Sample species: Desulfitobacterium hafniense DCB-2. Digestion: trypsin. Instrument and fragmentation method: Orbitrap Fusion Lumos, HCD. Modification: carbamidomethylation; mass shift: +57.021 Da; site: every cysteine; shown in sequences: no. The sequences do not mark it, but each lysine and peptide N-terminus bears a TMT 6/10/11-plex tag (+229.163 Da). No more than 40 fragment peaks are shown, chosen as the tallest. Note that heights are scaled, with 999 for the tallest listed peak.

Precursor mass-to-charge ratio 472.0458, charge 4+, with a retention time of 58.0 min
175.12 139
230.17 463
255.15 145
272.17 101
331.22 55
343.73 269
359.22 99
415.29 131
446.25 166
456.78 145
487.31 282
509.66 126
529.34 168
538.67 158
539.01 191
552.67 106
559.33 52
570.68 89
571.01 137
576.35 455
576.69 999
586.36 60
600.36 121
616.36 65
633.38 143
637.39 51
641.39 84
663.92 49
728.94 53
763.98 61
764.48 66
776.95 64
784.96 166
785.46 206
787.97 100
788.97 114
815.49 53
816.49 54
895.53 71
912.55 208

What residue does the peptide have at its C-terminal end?
R = arginine.

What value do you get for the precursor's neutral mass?
The neutral mass is 1884.154 Da, from (m/z − 1.00728) × 4.

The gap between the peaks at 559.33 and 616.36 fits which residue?
A residue mass of 57.02, that of glycine (G), matches the observed gap of 57.03.

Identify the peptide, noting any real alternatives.
ESLGKPEGKPR
Match probability: 0.99

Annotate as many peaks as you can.
y1 +R 175.12, y2 +P 272.17, y4^2+ +GK 343.73, y6 +PE 912.55, y6^2+ 456.78, y8^2+ +GK 663.92, y10^2+ +SL 763.98, y10^3+ 509.66, b1 +E 359.22, b2 +S 446.25, b3 +L 559.33, b4 +G 616.36, b5^2+ +K 487.31, b7^2+ +PE 600.36, b9^3+ +GK 538.67, y2-NH3 255.15, y6-NH3 895.53, a1 331.22, internal GKPE 641.39, whole tag 230.17, b9^3+ 13C 539.01, y10^2+ 13C 764.48

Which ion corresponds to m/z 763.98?
m/z 763.98 is due to y10^2+, that is, the last 10 residues (SLGKPEGKPR), charge 2+.

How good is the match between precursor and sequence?
Theoretical m/z 472.0423; mass error +7.4 ppm.

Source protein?
Uncharacterized protein (Dhaf_2898, B8FYJ8), residues 138 to 148.